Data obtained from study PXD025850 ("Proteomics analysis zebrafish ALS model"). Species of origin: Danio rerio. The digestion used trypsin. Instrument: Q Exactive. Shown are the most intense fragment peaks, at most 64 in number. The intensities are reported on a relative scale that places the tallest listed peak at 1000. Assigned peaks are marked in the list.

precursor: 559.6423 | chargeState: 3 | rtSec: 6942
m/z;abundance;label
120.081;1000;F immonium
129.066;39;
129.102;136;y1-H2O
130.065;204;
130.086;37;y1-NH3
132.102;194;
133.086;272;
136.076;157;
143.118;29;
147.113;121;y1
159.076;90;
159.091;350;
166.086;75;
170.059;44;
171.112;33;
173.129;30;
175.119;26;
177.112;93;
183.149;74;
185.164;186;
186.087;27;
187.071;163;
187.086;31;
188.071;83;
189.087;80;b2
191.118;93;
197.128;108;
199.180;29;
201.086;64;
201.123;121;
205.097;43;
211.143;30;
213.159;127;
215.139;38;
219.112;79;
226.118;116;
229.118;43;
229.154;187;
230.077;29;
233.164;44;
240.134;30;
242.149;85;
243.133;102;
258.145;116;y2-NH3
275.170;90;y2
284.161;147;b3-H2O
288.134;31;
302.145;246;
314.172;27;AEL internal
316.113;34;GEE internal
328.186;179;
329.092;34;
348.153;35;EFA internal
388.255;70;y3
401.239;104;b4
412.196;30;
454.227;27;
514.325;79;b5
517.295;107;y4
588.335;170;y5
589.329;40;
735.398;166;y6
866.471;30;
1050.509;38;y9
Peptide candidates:
1) TSLVLIGEEFAELQK | high, 99%
Elemental formula: C76H125N17O25
Mass error: +1.1 ppm
Matched intensity: 38%
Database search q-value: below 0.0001
Neutral mass: 1675.905 Da